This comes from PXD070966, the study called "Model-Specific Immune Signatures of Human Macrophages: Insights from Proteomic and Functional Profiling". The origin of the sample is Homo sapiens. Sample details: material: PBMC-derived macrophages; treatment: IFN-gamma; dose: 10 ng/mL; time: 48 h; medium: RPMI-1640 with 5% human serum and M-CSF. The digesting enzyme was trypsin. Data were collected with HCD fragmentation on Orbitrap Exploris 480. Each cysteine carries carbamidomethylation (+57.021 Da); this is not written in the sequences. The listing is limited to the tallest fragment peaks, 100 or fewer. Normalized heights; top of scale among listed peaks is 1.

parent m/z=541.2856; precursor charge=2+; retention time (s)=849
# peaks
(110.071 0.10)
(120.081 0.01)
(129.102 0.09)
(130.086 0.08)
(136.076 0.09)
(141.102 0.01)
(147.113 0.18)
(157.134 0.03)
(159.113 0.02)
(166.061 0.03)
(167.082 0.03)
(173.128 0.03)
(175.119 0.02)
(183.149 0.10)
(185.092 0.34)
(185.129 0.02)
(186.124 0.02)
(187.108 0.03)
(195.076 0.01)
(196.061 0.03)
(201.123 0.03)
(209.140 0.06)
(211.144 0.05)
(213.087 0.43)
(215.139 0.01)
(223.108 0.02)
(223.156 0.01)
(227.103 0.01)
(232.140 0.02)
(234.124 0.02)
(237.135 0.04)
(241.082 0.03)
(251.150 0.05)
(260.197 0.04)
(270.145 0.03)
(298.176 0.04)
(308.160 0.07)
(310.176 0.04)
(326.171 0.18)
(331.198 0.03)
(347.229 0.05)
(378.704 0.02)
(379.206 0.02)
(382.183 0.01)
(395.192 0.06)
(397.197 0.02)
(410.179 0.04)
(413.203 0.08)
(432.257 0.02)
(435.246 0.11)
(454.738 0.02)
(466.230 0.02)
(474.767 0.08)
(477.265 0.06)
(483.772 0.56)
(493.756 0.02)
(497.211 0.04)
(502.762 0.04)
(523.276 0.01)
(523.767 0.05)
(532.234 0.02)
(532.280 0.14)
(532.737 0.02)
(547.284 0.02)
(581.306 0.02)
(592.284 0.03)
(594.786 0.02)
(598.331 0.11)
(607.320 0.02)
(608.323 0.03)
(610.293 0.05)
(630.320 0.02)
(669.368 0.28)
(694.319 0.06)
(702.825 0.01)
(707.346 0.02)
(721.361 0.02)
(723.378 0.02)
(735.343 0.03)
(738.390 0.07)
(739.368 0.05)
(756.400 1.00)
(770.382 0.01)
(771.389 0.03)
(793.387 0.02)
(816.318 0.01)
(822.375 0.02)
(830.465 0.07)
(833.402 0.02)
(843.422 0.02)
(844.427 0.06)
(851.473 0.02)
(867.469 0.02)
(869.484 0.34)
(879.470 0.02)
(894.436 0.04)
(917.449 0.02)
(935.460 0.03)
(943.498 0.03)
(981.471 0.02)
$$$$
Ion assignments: y1 147.113; y2 260.197; y3 347.229; y5 598.331; y6 669.368; y7 756.400; y7(2+) 378.704; y8 869.484; y8(2+) 435.246; y9(2+) 483.772; b2 213.087; b3 326.171; b4 413.203; b7 735.343; b8 822.375; b9 935.460; y1-18 129.102; y1-17 130.086; y5-17 581.306; y7-18 738.390; y7-17 739.368; y8-18 851.473; y9-18(2+) 474.767; b2-18 195.076; b3-18 308.160; b4-18 395.192; b5-18 466.230; b9-18 917.449; a2 185.092; a3 298.176; a7 707.346; precursor-18(2+) 532.280; int. LS-28 173.128; int. PL-28 183.149; int. LS 201.123; int. PL 211.144; int. SANH 410.179; immonium H 110.071
First choice: DPLSANHSLK
Certainty: 99%
Close rivals: none
Mods: none
Theoretical neutral mass: 1080.5564 Da
Explained intensity: 74%
Protein: Serine/threonine-protein kinase PAK 2 (PAK2, Q13177)
Residues the ladder does not order: N6-H7